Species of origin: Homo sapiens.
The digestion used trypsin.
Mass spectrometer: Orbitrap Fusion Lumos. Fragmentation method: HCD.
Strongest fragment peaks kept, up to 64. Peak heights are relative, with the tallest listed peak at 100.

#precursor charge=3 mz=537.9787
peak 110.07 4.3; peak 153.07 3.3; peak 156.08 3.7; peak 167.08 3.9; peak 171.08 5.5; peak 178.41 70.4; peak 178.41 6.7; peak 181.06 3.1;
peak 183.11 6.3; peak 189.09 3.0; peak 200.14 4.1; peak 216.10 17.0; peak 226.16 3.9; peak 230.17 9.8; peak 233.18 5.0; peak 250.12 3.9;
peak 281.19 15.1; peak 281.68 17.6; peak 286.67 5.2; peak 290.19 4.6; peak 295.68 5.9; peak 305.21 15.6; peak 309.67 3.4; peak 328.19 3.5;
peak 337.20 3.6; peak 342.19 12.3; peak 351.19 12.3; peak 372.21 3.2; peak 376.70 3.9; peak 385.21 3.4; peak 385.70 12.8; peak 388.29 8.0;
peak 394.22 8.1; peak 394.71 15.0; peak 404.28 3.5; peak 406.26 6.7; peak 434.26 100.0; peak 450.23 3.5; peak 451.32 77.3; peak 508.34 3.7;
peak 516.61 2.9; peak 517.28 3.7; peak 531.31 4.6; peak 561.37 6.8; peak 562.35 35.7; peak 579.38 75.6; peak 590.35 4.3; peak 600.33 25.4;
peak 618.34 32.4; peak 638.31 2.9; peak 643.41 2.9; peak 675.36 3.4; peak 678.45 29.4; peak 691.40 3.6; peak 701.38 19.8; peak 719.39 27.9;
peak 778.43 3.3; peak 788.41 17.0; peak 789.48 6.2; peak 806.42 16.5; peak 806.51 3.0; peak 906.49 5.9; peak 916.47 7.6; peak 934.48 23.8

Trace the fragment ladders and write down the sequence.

Precursor record: m/z 537.9787 | charge 3+ | neutral mass 1610.914 Da.

The y series is read from the C-terminus and starts from water plus a proton (19.018):
y1 451.32: +432.30 = K(+304.21)
y2 579.38: +128.06 = Q
y3 678.45: +99.07 = V
y4 806.51: +128.06 = Q
The gap from the last y ion to the whole peptide (MH+) is 805.41, which corresponds to an unresolved gap

b ions, from the N-terminus, starting at a proton (1.007):
b1 434.26: +433.25 = E with the terminal +304.21
b2 531.31: +97.05 = P
b3 618.34: +87.03 = S
b4 719.39: +101.05 = T
b5 806.42: +87.03 = S
b6 934.48: +128.06 = Q
From the end of the b ladder to the whole peptide (MH+, less water): 659.43 = an unresolved gap

Peptide matched to the spectrum: (tmtpro)-EPSTSQVQK(tmtpro), computed mass 1610.912 Da.

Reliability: firm, 99%
Fragment matches:
  171.08 internal ST-H2O
  189.09 internal ST
  216.10 internal SQ
  226.16 y1++
  281.68 y2-NH3++
  290.19 y2++
  305.21 tag ion
  406.26 a1
  434.26 b1
  451.32 y1
  531.31 b2
  561.37 y2-H2O
  562.35 y2-NH3
  579.38 y2
  590.35 a3
  600.33 b3-H2O
  618.34 b3
  678.45 y3
  691.40 a4
  701.38 b4-H2O
  719.39 b4
  778.43 a5
  788.41 b5-H2O
  789.48 y4-NH3
  806.42 b5
  806.51 y4
  906.49 a6
  916.47 b6-H2O
  934.48 b6